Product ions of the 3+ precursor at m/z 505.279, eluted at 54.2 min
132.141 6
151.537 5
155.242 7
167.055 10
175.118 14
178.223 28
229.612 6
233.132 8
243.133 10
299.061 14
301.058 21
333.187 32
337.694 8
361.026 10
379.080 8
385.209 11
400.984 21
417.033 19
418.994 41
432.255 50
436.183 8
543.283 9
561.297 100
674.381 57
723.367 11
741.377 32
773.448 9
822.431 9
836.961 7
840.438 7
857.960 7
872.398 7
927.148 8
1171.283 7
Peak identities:
175.118 y1 +R
333.187 y3 +SA
432.255 y4 +V
561.297 y5 +E
674.381 y6 +L
337.694 y6^2
773.448 y7 +V
385.209 b4
741.377 b8
840.438 b9 +V
543.283 y5-18
723.367 b8-18
822.431 b9-18
243.133 int LE
Shortlist: {"VGIDVGAEVLEVSAR": "99%"}
Mods: none | Elemental formula: C65H112N18O23 | Calculated monoisotopic mass: 1512.8148 Da | Bond coverage: 7 of 14 | Protein match: Fatty acid synthase (MSMEI_4637, I7GCU8) | Position in protein: 1316-1330 | Measured neutral mass: 1512.815 Da | Residues whose order the peaks leave open: V1-D4, V5-E8, S13-A14

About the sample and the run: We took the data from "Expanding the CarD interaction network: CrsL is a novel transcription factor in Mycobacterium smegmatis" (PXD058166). The sample originates from Mycolicibacterium smegmatis. Recorded for this sample: material: cells; genotype: ApeB-FLAG; treatment: anhydrotetracycline induction; dose: 10 ng/mL anhydrotetracycline; time: exponential phase (6 h); medium: Middlebrook 7H9 with 0.2% glycerol and 0.05% Tween 80; extract: anti-FLAG immunoprecipitation eluate. The digesting enzyme was trypsin. MS2 spectra: HCD, acquired on Orbitrap Fusion Lumos.